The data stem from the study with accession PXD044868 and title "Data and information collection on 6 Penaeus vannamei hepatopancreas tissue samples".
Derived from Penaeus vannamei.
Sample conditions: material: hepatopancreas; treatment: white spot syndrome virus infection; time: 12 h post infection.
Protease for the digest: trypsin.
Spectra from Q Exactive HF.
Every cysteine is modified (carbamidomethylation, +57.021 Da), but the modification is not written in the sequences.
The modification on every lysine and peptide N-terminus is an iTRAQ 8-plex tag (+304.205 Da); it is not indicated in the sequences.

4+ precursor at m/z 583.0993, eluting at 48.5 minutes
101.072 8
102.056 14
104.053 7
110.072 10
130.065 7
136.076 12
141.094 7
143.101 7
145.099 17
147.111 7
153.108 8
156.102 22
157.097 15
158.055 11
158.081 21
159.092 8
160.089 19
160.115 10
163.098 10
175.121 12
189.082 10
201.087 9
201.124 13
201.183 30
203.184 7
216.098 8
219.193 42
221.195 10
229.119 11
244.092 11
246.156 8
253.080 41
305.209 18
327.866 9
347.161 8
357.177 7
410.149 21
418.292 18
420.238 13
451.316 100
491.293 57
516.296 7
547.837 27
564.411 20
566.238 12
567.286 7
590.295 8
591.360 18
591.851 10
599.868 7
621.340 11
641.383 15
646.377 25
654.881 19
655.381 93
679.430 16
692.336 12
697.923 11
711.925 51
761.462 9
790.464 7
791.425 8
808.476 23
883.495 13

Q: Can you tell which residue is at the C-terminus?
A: K, lysine.

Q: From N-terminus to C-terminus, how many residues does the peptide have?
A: Length: 12 residues.

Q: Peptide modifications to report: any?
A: No reportable modification.

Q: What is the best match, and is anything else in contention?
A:
* DKEISQLVEDIK	confident, 99%

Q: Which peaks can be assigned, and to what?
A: 451.316 y1 | 655.381 b6++ | 491.293 b3++ | 711.925 b7++ | 547.837 b4++ | 646.377 b6-H2O++ | 808.476 y4 | 564.411 y2 | 591.360 b5++ | 679.430 y3 | 102.056 imm E | 201.124 internal-IS | 420.238 b1 | 883.495 b10++ | 229.119 internal-VE | 761.462 b8++ | 216.098 internal-SQ | 101.072 imm Q | 790.464 y4-H2O

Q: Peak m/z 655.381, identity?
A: m/z 655.381 is assigned as b6++, that is, the first 6 residues (DKEISQ), charge 2+.